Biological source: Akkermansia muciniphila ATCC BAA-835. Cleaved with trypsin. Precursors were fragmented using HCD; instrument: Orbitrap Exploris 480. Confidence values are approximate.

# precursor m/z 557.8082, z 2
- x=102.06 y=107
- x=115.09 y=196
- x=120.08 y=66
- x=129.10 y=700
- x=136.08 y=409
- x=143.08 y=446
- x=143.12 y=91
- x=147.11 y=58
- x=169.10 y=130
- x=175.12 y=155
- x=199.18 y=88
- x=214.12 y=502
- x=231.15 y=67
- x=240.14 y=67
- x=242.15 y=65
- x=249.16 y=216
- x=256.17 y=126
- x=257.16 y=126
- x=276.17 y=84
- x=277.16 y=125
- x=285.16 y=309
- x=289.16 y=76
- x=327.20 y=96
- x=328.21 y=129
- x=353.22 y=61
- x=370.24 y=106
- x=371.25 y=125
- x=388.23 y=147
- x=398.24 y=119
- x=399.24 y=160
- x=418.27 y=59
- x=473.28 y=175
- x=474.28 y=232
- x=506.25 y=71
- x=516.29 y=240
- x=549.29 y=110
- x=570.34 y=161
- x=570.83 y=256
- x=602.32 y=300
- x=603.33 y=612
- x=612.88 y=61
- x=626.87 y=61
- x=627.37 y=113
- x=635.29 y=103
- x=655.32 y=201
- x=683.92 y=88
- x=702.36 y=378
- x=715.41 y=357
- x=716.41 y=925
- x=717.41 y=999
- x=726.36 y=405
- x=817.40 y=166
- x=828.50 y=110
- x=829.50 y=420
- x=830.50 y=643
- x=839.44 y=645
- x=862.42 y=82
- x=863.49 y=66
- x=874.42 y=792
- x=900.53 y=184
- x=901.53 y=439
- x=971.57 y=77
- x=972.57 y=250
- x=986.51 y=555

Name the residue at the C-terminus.
R = arginine.

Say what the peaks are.
175.12 → y1 +R
655.32 → y5
726.36 → y6 +A
839.44 → y7 +L
986.51 → y8 +F
276.17 → b2 +KF
371.25 → b3-H2O
549.29 → p-NH3(2+)
120.08 → Imm-F

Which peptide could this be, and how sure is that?
1) KFLATTFMR - 0.99
Apparently also in the isolation window: AAAALIEANIR [z=2] - b2 143.08, b3 214.12, b4 285.16, b5 398.24, y4 473.28, y5 602.32, y6 715.41, y7 828.50